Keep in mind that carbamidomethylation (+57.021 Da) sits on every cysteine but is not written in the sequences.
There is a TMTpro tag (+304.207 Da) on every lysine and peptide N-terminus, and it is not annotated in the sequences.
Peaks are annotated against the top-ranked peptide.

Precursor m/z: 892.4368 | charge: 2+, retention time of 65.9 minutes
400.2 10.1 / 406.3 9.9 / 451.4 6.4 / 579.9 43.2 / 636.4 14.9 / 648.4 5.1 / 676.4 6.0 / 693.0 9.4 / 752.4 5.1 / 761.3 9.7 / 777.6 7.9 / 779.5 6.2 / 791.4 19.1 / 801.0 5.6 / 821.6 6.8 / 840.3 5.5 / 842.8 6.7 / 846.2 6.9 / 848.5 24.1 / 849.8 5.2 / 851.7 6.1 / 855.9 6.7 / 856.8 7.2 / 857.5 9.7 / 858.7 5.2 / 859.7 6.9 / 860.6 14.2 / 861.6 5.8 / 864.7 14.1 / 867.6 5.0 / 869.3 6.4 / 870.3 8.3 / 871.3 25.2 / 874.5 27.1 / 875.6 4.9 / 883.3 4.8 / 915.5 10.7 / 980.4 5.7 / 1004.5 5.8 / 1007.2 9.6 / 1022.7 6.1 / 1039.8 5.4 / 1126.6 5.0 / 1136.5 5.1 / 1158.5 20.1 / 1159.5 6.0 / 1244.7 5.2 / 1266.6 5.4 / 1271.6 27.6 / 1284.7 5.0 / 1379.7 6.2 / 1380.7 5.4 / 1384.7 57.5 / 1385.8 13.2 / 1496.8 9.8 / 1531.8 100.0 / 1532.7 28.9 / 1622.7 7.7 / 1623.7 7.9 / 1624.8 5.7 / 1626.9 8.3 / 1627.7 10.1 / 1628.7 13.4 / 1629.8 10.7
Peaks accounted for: y3 +FPH at 400.2, b1 +T at 406.3, b4 +CEG at 752.4, b5 +Y at 915.5, b7 +NE at 1158.5, b8 +I at 1271.6, b9 +I at 1384.7, b10 +F at 1531.8, b11 +P at 1628.7, b7 13C at 1159.5, b9 13C at 1385.8, b10 13C at 1532.7, b11 13C at 1629.8
Top hit: TCEGYNEIIFPH
Estimated confidence: 99%
Molecular formula: C74[13C]7H119N17[15N]2O24S
Monoisotopic mass: 1782.8572 Da
Mass error: +1.1 ppm
Intensity explained: 40%
Bond coverage: 8 of 11
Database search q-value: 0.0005
Source protein: Sorting nexin-27 (SNX27, Q96L92)
Position in protein: 420-431
Species: Homo sapiens
Precursor neutral mass: 1782.859 Da

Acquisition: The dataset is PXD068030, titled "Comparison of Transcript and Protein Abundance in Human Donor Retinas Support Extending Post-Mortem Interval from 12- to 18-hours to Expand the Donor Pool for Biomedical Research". Organism: Homo sapiens. The study tested whether extending the post-mortem interval from 12 to 18 hours changes transcript and protein abundance in human donor retinas. Paired eyes from 7 donors were used: the right eye retina was preserved at 12 hours and the left eye at 18 hours. Proteins were measured by TMTpro 16-plex quantitative proteomics, with all samples in one multiplex split into high-pH fractions. The sample: material: retina (macular punch inferior to fovea); mixed in multiplex: post-mortem interval 12 h and 18 h, 7 donors; fraction: high pH fraction 21% acetonitrile. Digested with trypsin. Acquired on Orbitrap Eclipse with CID. MS2 resolution: low (0.5 m/z tolerance).